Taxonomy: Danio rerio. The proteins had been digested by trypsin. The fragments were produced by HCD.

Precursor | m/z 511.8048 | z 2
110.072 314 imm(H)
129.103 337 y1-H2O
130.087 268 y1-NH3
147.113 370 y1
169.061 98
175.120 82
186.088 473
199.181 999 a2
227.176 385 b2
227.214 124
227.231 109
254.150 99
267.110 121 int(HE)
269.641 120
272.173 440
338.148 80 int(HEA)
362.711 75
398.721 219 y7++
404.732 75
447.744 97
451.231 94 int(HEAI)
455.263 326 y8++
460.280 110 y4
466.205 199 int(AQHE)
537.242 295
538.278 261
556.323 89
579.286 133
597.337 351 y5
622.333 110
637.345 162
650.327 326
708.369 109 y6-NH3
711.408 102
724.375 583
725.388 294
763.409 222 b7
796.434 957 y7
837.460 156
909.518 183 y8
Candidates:
  LLAQHEAIK | high, 99%
Mods: none
Formula: C46H79N13O13
Matched intensity: 57%
Bond coverage: 6 of 8
Source protein: Spectrin beta chain (sptbn2, A0AB32TRJ9)
Residues: 1103-1111
Taxon: Danio rerio
Observed mass: 1021.595 Da
Residues whose order the peaks leave open: A3-Q4, E6-A7